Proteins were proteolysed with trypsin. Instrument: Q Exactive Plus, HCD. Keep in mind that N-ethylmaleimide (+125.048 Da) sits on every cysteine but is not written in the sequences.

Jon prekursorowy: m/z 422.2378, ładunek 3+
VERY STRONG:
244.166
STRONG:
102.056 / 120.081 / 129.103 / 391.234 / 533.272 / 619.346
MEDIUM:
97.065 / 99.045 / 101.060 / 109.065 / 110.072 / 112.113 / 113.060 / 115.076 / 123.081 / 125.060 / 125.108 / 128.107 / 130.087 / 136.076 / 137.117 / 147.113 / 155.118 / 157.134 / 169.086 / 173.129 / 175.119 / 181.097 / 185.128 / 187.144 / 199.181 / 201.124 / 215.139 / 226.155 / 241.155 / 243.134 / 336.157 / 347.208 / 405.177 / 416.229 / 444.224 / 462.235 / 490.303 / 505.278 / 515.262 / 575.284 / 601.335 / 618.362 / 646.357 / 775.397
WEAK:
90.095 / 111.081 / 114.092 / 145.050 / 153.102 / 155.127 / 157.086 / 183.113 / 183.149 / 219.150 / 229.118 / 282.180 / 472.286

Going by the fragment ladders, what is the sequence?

The precursor, m/z 422.2378 with charge state 3+, has neutral mass 1263.692 Da.

From a start of water plus a proton (19.018), the y ions read from the C-terminal end:
y1 147.113: +128.095 = K
y2 244.166: +97.053 = P
y3 391.234: +147.068 = F
y4 490.303: +99.069 = V
y5 619.346: +129.043 = E
Spacing between the final y ion and MH+: 645.35 = unidentified residues

b series, read from the N-terminus, beginning at a proton (1.007):
b? 347.208: +346.201 = unidentified residues
b? 462.235: +115.027 = a mass that would fit D
b? 533.272: +71.037 = A
b? 646.357: +113.085 = L/I
b? 775.397: +129.040 = E

The steps fix {346.201}{115.027}ALEVFPK, where a mass stands for residues that they leave open. Each L may be isoleucine.

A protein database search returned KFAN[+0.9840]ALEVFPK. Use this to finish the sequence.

- KFA: calculated 346.200, observed 346.201
- N[+0.9840]: calculated 115.027, observed 115.027
The peptide's calculated mass is 1263.686 Da.

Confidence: confident
Fragment annotation: 102.056 -> immonium E | 120.081 -> immonium F | 129.103 -> y1-H2O | 130.087 -> y1-NH3 | 147.113 -> y1 | 157.134 -> internal-AL-CO | 185.128 -> internal-AL | 201.124 -> internal-EV-CO | 215.139 -> internal-LE-CO | 226.155 -> y2-H2O | 229.118 -> internal-EV | 243.134 -> internal-LE | 244.166 -> y2 | 347.208 -> b3 | 391.234 -> y3 | 405.177 -> internal-FAN[+0.9840]A | 416.229 -> precursor-H2O^3+ | 444.224 -> b4-H2O | 462.235 -> b4 | 490.303 -> y4 | 505.278 -> a5 | 515.262 -> b5-H2O | 533.272 -> b5 | 601.335 -> y5-H2O | 618.362 -> a6 | 619.346 -> y5 | 646.357 -> b6 | 775.397 -> b7